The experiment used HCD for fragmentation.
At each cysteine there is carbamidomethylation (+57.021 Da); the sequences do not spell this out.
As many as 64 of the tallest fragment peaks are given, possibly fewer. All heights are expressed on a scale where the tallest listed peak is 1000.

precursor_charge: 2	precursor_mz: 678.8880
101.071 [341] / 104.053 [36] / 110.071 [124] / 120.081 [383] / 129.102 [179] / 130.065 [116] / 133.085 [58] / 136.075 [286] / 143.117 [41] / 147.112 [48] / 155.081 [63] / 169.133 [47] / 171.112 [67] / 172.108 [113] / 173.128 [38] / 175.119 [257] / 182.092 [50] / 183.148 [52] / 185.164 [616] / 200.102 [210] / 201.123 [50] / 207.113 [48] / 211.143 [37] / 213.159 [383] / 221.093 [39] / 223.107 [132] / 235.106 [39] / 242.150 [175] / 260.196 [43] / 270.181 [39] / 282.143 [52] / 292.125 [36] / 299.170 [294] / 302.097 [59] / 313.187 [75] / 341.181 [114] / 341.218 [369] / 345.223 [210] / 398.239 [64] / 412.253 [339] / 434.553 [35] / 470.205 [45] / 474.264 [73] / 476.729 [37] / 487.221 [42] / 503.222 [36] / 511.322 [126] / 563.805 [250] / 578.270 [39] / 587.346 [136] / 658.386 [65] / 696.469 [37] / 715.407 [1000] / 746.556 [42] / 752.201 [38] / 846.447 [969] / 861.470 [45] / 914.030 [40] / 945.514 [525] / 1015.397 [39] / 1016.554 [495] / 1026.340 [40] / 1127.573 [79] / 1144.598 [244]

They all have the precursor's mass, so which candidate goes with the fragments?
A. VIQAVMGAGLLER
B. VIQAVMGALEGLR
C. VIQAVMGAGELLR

VIQAVMGALEGLR (B).

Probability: 99%
Annotated peaks:
101.071: imm(Q)
104.053: imm(M)
143.117: AV-CO internal
171.112: AV internal
172.108: QA-CO internal
175.119: y1
185.164: a2
200.102: QA internal
213.159: b2
242.150: IQ internal
299.170: QAV internal
313.187: IQA internal
341.218: b3
345.223: y3
412.253: b4
474.264: y4
511.322: b5
563.805: y11-H2O++
587.346: y5
658.386: y6
715.407: y7
846.447: y8
945.514: y9
1016.554: y10
1127.573: y11-NH3
1144.598: y11